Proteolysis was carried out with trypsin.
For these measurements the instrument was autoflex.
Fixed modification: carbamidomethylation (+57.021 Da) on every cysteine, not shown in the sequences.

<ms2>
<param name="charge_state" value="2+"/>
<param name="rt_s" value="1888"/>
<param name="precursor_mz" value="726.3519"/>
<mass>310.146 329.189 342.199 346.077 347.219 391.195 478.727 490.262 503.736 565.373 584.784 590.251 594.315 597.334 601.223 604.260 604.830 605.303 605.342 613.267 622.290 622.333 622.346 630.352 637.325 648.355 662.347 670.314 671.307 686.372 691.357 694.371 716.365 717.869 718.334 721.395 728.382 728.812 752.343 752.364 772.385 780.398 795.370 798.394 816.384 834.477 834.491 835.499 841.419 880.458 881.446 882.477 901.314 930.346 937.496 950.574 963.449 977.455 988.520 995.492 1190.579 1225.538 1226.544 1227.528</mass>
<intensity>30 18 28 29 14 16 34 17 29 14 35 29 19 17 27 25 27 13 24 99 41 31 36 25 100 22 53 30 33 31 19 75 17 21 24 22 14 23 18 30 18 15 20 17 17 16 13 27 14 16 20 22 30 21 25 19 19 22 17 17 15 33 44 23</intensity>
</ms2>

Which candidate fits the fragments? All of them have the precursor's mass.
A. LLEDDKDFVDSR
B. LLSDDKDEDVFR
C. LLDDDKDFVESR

Answer: C
The counts of b and y ions that match are 3 for A, 2 for B and 10 for C.

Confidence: 0.99
Fragment matches: 342.199 -> b3 | 391.195 -> y3 | 490.262 -> y4 | 604.260 -> y10-H2O++ | 613.267 -> y10++ | 637.325 -> y5 | 752.364 -> y6 | 880.458 -> y7 | 977.455 -> y8-H2O | 995.492 -> y8 | 1190.579 -> b10 | 1225.538 -> y10 | 1226.544 -> y10 iso1